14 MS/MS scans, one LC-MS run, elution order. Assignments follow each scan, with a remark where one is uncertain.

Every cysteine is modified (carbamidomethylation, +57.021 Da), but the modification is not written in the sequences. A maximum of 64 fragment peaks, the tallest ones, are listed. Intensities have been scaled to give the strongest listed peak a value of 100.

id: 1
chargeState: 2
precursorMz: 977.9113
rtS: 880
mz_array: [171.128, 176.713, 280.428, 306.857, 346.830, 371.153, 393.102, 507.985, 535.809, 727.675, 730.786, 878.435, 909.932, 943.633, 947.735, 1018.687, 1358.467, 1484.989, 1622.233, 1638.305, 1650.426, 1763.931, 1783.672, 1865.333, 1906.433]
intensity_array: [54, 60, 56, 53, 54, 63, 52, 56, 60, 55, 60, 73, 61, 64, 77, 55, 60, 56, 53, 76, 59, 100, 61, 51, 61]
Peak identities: none
Rank 1: no peptide assigned

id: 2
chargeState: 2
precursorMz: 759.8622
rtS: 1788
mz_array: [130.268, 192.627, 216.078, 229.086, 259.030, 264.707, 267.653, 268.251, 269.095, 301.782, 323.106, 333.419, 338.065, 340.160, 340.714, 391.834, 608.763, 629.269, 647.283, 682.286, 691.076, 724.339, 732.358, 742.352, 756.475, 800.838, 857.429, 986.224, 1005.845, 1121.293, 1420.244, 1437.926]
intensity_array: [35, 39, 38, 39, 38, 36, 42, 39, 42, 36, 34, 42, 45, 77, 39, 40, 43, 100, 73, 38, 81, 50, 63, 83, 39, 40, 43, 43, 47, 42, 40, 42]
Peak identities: none
Rank 1: no peptide assigned

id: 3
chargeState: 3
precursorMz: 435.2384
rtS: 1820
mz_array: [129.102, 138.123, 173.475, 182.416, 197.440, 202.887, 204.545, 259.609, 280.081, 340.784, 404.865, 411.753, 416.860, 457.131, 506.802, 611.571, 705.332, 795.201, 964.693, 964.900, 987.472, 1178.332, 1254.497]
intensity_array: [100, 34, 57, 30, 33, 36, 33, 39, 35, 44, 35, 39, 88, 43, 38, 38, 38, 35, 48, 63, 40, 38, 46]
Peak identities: none
Rank 1: no reliable match

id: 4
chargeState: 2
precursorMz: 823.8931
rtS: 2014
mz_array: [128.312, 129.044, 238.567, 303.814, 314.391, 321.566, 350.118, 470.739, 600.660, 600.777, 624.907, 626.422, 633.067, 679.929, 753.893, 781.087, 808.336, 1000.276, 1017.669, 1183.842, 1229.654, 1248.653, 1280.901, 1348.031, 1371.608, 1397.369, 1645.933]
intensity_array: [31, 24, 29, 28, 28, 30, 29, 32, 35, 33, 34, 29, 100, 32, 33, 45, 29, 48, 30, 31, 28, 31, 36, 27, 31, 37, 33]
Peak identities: none
Rank 1: no peptide assigned

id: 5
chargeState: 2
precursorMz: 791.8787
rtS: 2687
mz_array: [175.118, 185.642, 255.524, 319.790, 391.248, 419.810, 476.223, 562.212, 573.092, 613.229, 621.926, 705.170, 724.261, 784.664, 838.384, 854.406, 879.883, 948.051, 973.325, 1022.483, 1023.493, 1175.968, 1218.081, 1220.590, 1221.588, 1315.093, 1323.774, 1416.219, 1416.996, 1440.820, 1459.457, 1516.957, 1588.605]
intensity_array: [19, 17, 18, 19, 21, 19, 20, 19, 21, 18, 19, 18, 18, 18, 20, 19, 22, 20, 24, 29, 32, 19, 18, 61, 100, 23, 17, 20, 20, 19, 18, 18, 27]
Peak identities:
  175.12 y1
  854.41 y8
  1022.48 y10
  1023.49 y10 13C
  1220.59 y12
Rank 1: YAQPTPATAAAYSDR, probability 0.80

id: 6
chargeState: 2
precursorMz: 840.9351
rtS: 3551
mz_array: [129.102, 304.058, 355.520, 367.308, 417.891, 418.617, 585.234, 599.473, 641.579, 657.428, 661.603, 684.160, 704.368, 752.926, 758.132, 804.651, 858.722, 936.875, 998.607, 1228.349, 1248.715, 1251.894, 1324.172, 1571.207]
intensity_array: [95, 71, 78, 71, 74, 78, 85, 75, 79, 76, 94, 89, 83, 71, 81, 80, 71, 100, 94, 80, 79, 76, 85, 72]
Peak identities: none
Rank 1: no confident match

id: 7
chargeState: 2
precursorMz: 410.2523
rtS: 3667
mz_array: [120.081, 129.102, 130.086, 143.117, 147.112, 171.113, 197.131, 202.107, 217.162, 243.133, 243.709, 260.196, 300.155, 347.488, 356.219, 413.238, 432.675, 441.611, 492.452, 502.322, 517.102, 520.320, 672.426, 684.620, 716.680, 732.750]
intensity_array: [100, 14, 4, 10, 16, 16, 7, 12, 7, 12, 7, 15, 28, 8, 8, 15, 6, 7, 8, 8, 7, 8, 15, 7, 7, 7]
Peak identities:
  120.08 imm(F)
  129.10 y1-H2O
  130.09 y1-NH3
  143.12 GI-CO internal
  147.11 y1
  171.11 GI internal
  243.13 IE internal
  260.20 y2
  300.16 GIE internal
  356.22 IEI internal
  413.24 GIEI internal
  502.32 y4
  672.43 y6
Rank 1: FGIEIIK, probability 0.80

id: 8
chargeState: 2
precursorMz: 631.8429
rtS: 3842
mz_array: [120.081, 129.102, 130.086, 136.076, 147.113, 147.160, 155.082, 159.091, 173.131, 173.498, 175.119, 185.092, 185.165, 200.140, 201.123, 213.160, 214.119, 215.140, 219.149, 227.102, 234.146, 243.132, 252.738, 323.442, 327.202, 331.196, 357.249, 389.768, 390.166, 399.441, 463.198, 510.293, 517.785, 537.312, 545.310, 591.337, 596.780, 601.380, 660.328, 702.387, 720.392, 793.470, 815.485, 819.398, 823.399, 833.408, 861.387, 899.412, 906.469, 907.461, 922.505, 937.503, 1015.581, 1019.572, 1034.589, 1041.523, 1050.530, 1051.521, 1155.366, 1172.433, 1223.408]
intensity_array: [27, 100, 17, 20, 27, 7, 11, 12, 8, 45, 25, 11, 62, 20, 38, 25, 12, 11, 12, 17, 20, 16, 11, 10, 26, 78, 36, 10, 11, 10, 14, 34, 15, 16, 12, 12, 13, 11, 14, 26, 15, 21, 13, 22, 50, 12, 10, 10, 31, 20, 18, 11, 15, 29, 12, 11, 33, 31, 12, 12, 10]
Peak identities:
  129.10 y1-H2O
  130.09 y1-NH3
  136.08 imm(Y)
  147.11 y1
  185.17 a2
  213.16 b2
  327.20 b3
  357.25 y3
  545.31 y5
  823.40 y7
  1050.53 y9
Rank 1: LVNIYDGMPLK, probability 0.90
Backbone bonds with an ion: 6 of 10 | Protein match: Exostosin-like 2 (Extl2, Q9ES89) | Protein positions: 300-310
Likely also present: DIKWEFIPSK/2 at m/z 631.84, with y2 234.15, y3 331.20, y6 720.39, b6 819.40, y7 906.47

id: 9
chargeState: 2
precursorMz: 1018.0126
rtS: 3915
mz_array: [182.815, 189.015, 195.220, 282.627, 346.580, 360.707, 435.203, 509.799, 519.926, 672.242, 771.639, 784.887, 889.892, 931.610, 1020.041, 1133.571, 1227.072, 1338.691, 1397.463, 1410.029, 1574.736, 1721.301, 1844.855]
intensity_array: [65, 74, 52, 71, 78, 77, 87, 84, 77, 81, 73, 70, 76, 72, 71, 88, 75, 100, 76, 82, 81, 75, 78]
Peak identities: none
Rank 1: unassigned

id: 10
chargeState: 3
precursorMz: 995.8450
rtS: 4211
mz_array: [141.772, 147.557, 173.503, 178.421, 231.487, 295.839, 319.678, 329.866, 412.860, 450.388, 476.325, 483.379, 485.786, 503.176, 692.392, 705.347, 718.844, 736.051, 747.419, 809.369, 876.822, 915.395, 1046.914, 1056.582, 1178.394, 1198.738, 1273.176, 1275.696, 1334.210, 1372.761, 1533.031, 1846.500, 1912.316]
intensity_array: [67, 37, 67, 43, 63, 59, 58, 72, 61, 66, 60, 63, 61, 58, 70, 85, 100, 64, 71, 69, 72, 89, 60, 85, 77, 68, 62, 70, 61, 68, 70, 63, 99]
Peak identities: none
Rank 1: no peptide assigned

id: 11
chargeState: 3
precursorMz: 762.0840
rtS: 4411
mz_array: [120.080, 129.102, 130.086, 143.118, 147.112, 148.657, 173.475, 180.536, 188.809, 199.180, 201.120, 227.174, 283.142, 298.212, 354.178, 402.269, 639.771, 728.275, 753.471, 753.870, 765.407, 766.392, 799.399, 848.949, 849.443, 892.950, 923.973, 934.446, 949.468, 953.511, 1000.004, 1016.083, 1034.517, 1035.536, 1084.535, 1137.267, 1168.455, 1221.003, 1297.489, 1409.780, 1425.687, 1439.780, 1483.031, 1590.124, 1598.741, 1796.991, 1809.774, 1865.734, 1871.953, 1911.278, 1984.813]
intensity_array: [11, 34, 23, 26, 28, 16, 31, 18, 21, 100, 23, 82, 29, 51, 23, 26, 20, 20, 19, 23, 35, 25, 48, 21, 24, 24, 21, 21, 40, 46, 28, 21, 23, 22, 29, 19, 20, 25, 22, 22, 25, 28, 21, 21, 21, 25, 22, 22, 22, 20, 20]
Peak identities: none
Rank 1: not identified

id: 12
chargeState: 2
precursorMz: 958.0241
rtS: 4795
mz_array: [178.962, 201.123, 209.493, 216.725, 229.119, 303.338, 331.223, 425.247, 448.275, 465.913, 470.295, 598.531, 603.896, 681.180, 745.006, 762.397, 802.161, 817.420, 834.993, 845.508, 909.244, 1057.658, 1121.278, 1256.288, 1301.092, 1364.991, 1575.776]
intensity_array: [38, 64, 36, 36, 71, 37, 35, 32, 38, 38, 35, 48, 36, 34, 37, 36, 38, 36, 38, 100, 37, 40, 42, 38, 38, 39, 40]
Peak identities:
  201.12 a2
  229.12 b2
  425.25 b4-H2O
  448.28 y4
  845.51 y8
  1057.66 y10
Rank 1: EVLTGNDEVIGQVLSTLK, probability 0.60

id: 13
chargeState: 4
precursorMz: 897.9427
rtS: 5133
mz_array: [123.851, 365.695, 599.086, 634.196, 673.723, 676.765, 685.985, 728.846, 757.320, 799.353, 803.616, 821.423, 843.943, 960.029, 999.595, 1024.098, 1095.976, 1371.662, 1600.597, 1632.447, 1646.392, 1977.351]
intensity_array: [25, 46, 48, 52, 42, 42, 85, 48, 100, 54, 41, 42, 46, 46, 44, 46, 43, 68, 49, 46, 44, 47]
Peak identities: none
Rank 1: none found

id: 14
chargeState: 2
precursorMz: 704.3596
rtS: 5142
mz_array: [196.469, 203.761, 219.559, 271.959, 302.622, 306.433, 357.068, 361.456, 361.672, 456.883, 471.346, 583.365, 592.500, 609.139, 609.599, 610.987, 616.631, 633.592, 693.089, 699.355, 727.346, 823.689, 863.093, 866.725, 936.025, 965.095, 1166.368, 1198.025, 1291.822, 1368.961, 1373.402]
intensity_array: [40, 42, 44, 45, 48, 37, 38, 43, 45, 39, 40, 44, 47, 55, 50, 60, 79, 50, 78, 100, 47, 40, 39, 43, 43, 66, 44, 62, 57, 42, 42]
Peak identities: none
Rank 1: unknown

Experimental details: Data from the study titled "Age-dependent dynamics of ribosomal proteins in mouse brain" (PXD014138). The sample is from Mus musculus. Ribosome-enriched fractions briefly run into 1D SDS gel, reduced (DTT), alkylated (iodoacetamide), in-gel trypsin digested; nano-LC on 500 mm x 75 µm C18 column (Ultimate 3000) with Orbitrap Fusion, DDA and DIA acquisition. Conditions of this sample: strain: CD-1 IGS. Protease used: trypsin. Acquired on Orbitrap Fusion.